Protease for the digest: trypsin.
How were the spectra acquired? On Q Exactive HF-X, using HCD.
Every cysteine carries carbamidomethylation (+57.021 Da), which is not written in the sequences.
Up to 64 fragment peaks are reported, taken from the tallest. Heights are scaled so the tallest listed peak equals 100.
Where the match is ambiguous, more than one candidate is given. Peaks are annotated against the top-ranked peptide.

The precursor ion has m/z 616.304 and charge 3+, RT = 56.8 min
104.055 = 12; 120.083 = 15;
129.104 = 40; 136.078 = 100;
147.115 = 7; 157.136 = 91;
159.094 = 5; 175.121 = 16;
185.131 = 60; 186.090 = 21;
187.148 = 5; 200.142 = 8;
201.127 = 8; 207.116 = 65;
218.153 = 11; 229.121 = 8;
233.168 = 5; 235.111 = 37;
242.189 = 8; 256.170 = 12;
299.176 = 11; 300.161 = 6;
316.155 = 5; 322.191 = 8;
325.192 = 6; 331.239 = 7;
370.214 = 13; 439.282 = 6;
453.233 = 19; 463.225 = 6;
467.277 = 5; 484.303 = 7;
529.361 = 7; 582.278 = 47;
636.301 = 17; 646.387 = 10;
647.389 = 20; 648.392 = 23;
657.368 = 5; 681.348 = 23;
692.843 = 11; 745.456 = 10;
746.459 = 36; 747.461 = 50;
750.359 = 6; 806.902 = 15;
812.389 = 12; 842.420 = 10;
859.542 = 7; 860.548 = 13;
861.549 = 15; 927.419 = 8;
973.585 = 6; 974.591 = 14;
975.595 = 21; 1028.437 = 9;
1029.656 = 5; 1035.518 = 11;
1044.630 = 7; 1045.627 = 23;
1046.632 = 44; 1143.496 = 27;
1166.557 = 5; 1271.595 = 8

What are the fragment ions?
175.121 y_1 | 322.191 y_2 | 453.233 y_3 | 582.278 y_4 | 681.348 y_5 | 812.389 y_6 | 927.419 y_7 | 1143.496 y_9 | 1271.595 y_10 | 636.301 y_10^2 | 692.843 y_11^2 | 750.359 y_12^2 | 806.902 y_13^2 | 842.420 y_14^2 | 235.111 b_2 | 463.225 b_4 | 1035.518 b_9 | 1166.557 b_10 | 207.116 a_2 | 157.136 int AL-28 | 185.131 int AL | 201.127 int LD-28 | 229.121 int LD | 242.189 int IK | 300.161 int ALD | 104.055 M immonium | 120.083 F immonium | 136.078 Y immonium

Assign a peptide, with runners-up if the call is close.
YALDIKDTDMVEMFR
P(correct): 0.99

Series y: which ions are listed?
y1, y2, y3, y4, y5, y6, y7, y9, y10, y11, y12, y13 and y14.

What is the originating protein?
DUF1456 domain-containing protein (BTBSAS_50117, A0A1D2LB35, Brochothrix thermosphacta), residues 12 to 26.

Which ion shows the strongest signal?
Peak at m/z 136.078, assigned Y immonium: the immonium ion of tyrosine.

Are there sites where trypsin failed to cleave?
1 altogether: after K6.